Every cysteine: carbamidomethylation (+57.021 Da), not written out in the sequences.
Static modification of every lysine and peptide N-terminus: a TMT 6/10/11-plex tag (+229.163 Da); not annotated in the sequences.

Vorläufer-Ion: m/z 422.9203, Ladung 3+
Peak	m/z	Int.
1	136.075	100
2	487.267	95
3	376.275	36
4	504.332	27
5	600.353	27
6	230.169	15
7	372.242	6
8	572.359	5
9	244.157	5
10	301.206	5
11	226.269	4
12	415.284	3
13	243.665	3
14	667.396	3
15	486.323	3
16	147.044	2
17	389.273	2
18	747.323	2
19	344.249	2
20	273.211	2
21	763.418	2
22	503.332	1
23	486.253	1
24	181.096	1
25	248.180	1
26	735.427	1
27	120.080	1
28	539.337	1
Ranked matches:
1. ADALYQK: 0.95
Molecular formula: C52[13C]8H97N11[15N]2O16; Theoretical neutral mass: 1265.7385 Da; Precursor mass error: +0.4 ppm; Cleavages seen: 5 of 6; Source protein: Nitric oxide-associated protein 1 (NOA1, Q8NC60); Protein positions: 574-580; Protein's organism: Homo sapiens; Neutral mass: 1265.739 Da; Order not fixed by the main ion series: D2-A3
Annotation: 376.275 y1, 504.332 y2, 667.396 y3, 301.206 b1, 487.267 b3, 600.353 b4, 763.418 b5, 486.323 y2-H2O, 244.157 y2-NH3^2, 273.211 a1, 572.359 a4, 136.075 Y immonium, 230.169 tag ion

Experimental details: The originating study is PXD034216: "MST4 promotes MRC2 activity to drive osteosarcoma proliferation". Sample from Homo sapiens. Sample conditions: strain: SaOS-2; material: osteosarcoma cells; tmt mix: MST4 overexpression and empty vector control, three replicates each. Digestion protease: trypsin. The fragmentation method was HCD, and the measurements were made on Orbitrap Fusion.